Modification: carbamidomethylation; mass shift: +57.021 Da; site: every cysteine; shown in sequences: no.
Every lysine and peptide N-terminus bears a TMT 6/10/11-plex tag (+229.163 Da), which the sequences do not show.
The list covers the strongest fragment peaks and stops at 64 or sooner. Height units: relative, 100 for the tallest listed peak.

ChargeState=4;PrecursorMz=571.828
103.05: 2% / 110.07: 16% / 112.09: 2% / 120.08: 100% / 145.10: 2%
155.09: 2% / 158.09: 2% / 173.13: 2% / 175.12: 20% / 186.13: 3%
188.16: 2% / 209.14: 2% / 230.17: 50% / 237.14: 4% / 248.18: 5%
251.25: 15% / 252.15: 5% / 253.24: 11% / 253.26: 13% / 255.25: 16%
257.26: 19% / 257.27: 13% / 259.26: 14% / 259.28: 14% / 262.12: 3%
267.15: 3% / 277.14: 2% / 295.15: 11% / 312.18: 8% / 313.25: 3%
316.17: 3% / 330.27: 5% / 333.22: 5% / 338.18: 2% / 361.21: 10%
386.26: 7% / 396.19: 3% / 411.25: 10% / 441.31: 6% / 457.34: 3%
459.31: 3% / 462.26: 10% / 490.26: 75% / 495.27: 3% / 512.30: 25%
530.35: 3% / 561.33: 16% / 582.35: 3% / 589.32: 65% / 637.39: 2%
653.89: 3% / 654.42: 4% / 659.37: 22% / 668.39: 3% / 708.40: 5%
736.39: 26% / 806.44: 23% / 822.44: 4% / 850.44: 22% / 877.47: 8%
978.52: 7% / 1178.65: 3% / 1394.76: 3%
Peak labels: 120.08 (imm. F), 490.26 (b2), 589.32 (b3), 230.17 (intact tag), 736.39 (b4), 512.30 (y4), 806.44 (y6), 659.37 (y5), 850.44 (b5), 175.12 (y1), 561.33 (a3), 110.07 (imm. H), 295.15 (y2-NH3), 411.25 (y3), 361.21 (b1), 462.26 (a2), 877.47 (y7), 312.18 (y2), 978.52 (y8), 441.31 (KT-H2O internal), 708.40 (a4), 333.22 (a1), 822.44 (a5), 237.14 (VH internal), 262.12 (FN internal), 459.31 (KT internal), 457.34 (VK internal), 668.39 (y9^2+), 653.89 (b7^2+), 495.27 (y4-NH3), 396.19 (FFT internal), 530.35 (KTA internal), 158.09 (y1-NH3), 338.18 (TVH internal), 209.14 (VH-CO internal), 112.09 (imm. R-NH3)
Assignment: MEVFNVKTAFFTVHR (very strong, 99%)
Modified residues: only the fixed ones; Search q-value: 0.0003

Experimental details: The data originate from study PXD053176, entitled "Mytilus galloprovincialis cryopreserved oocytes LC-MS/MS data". Source species: Mytilus galloprovincialis. Recorded for this sample: material: oocytes; multiplexed conditions: seawater control, DMSO 1.5 M, ethylene glycol 1.5 M, each cryoprotectant with flash freezing or monitored slow freezing; fraction: 8. The protein sample was treated with trypsin for digestion. Acquired on LTQ Orbitrap Elite.